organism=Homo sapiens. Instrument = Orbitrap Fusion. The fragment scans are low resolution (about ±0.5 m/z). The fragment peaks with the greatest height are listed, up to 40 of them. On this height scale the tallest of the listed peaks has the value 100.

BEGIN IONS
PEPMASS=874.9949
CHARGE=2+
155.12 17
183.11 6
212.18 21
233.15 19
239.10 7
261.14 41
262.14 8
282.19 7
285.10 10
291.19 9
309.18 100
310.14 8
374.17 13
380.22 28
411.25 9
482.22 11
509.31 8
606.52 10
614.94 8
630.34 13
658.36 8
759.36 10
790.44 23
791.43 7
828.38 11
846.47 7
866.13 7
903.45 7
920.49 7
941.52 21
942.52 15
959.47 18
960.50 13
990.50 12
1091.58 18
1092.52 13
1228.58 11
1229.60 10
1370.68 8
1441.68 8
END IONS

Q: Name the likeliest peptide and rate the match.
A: LFLFHTSLPIAEAPGK[+8.0142] (prob. 0.99)

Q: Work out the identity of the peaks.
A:
155.12,y1
212.18,y2
309.18,y3
380.22,y4
509.31,y5
790.44,y8
903.45,y9
990.50,y10
1091.58,y11
1228.58,y12
614.94,y12++
261.14,b2
374.17,b3
658.36,b5
759.36,b6
846.47,b7
959.47,b8
291.19,y3-H2O
828.38,b7-H2O
941.52,b8-H2O
233.15,a2
630.34,a5
866.13,parent-H2O++
791.43,y8 M+1
942.52,b8-H2O M+1
960.50,b8 M+1
1092.52,y11 M+1
1229.60,y12 M+1